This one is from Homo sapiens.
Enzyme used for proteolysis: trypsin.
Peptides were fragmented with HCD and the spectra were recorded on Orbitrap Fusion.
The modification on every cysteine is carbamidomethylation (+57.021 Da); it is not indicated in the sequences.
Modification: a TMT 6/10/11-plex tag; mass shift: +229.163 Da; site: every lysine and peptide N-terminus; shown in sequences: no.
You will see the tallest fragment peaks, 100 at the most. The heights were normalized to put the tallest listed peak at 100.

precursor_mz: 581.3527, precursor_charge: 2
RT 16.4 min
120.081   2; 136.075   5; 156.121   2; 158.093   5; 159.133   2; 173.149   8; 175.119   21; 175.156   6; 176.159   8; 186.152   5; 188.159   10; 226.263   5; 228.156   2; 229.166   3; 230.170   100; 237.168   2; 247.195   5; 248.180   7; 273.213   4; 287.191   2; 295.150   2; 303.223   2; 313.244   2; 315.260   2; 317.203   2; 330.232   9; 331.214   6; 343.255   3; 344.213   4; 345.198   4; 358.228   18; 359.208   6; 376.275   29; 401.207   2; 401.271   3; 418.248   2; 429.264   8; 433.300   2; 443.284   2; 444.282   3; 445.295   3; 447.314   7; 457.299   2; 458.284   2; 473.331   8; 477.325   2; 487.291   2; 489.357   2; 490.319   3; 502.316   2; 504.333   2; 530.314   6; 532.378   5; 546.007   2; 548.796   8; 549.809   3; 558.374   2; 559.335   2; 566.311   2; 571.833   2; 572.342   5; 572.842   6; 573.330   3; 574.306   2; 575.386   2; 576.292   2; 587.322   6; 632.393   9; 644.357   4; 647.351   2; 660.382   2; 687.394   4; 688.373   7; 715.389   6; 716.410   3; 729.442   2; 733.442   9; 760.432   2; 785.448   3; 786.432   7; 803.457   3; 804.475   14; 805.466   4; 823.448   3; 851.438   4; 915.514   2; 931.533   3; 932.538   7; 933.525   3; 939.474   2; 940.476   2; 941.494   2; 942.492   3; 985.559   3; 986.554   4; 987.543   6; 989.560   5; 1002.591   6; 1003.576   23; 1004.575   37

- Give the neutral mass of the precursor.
  1160.691 Da [(m/z − 1.00728) × 2].

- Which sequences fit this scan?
  QATGGAAK - 0.98

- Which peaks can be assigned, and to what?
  [(376.275, "y1"), (447.314, "y2"), (632.393, "y5"), (733.442, "y6"), (804.475, "y7"), (358.228, "b1"), (429.264, "b2"), (530.314, "b3"), (644.357, "b5"), (715.389, "b6"), (786.432, "b7"), (716.410, "y6-NH3"), (330.232, "a1"), (401.271, "a2"), (502.316, "a3"), (687.394, "a6"), (572.342, "prec-H2O++"), (572.842, "prec-NH3++"), (230.170, "intact tag")]